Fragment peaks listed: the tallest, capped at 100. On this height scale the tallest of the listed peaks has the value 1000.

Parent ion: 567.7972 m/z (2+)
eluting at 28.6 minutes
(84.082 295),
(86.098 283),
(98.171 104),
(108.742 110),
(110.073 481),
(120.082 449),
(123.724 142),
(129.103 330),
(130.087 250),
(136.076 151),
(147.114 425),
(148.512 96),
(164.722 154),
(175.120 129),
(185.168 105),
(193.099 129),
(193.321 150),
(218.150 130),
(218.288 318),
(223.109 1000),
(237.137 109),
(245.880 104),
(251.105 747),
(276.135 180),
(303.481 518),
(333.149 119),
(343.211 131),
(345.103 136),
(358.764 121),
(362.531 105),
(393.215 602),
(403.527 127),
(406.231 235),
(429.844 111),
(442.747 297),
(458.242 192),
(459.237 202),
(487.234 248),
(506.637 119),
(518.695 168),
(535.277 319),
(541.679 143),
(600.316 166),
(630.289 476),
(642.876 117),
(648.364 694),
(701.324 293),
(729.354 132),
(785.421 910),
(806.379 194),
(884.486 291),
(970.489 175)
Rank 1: SYVHLESTAK (90%)
Molecular formula: C50H79N13O17
Calculated monoisotopic mass: 1133.5717 Da
Cleavages seen: 7 of 9
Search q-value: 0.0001
Protein: MTOR-associated protein MEAK7 (Dmel\CG5149, Q9VM22)
Position in protein: 126-135
Peak annotations: imm(K-17) (84.082), imm(L/I) (86.098), imm(H) (110.073), y1-18 (129.103), y1-17 (130.087), imm(Y) (136.076), y1 (147.114), y2 (218.150), a2 (223.109), internal VH (237.137), b2 (251.105), y7^2 (393.215), y4 (406.231), y8^2 (442.747), a4 (459.237), b4 (487.234), y5 (535.277), b5 (600.316), y6 (648.364), b6 (729.354), y7 (785.421), y8 (884.486), b9-18 (970.489)

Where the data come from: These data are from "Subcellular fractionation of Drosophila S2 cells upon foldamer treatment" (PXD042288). Derived from Drosophila melanogaster. Cells were separated with a subcellular protein fractionation kit with an adapted MNase step, then digested by iST with SP3. Peptides were run on nanoLC C18 with a 50-min gradient and DDA on a Q Exactive HF or Orbitrap Exploris 480. Recorded for this sample: material: cultured cells; medium: Schneider's Drosophila medium; time: 48 h. For digestion, trypsin was used. Spectra from Q Exactive HF, fragmentation method HCD.